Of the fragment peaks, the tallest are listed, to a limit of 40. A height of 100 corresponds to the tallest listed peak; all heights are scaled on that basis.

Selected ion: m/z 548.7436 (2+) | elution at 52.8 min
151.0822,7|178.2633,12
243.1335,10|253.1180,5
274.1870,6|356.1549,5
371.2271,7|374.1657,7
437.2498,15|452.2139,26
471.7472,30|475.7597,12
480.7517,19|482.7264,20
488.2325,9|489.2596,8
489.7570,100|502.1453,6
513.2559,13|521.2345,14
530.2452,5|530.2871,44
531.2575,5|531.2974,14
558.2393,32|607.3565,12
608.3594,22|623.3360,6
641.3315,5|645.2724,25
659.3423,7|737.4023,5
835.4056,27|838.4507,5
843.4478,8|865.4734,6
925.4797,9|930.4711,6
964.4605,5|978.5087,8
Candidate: AEEDLSGTQF (low, 60%); alternatively anything else (low, 40%)
Ion assignments: 452.2139 is y4+, 521.2345 is y5-H2O+, 530.2452 is a5+, 558.2393 is b5+, 645.2724 is b6+

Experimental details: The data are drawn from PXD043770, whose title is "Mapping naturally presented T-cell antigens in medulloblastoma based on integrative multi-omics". organism=Homo sapiens. Sample conditions: material: brain tumor tissue; clinical group: medulloblastoma; extract: HLA class I immunoprecipitation (W6/32). Protease: none. These are CID spectra acquired on Orbitrap Fusion Lumos.